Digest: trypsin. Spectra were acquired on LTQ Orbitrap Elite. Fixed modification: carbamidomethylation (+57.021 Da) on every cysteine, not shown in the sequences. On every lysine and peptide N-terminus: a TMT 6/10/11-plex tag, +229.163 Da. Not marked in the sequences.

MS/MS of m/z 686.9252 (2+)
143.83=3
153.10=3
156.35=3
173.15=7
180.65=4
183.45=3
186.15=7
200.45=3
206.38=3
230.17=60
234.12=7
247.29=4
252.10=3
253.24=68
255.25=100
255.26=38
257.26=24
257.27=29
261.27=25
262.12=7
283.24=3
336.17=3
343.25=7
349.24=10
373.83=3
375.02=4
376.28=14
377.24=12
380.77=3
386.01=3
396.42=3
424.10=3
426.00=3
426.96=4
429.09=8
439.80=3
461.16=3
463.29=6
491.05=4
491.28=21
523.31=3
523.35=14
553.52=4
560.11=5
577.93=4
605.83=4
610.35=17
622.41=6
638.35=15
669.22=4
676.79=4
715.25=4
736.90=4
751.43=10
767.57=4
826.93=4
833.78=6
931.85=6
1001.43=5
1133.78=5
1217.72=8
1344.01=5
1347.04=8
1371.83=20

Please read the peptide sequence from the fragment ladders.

For precursor m/z 686.9252 and charge 2+: neutral mass 1371.836 Da.

Stepping through the y ions from the C-terminus, beginning from water plus a proton (19.018):
y1 376.28: +357.26 = K(+229.16)
y2 523.35: +147.07 = F
y3 622.41: +99.06 = V
From the last y ion to the intact peptide (MH+): 750.43 = a stretch of undetermined residues

b-ion ladder, read starting at the N-terminus, from a single proton (1.007):
b1 377.24: +376.23 = F with the terminal +229.16
b2 491.28: +114.04 = N
b3 638.35: +147.07 = F
b4 751.43: +113.08 = L/I
Spacing between the final b ion and MH+ minus water: 603.40 = a stretch of undetermined residues

Calculated mass 1371.832 Da; matched peptide FNFLVFK. The steps do not tell L from I, so the letters chosen there are not shown by the ladders.

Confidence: high, 98%
Fragment matches: cleaved tag 230.17 | a1 349.24 | y1 376.28 | b1 377.24 | a2 463.29 | b2 491.28 | y2 523.35 | a3 610.35 | y3 622.41 | b3 638.35 | b4 751.43